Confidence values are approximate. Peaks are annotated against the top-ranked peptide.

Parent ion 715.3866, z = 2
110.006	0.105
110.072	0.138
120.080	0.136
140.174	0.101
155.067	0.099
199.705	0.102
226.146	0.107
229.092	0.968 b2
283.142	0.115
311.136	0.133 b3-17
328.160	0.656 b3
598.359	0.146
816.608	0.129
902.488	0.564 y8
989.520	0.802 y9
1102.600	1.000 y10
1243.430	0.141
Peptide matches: {"NNVLSPSTLSLER": "good, 90%"}
Mods: none
Calculated mass: 1428.7573 Da
Intensity explained: 76%
Cleavages seen: 4 of 12
Observed mass: 1428.759 Da

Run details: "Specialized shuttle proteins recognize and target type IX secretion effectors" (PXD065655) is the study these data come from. The origin of the sample is Flavobacterium johnsoniae. Sample details: strain: CJ1827 (streptomycin-resistant derivative of ATCC 17061); material: cell lysate; medium: Casitone Yeast Extract (CYE); extract: anti-GFP co-immunoprecipitation after DSSO cross-linking. For digestion, trypsin was used. Which instrument? Q Exactive Plus. Fragments with a clear isotope pattern were recalculated as singly charged ions.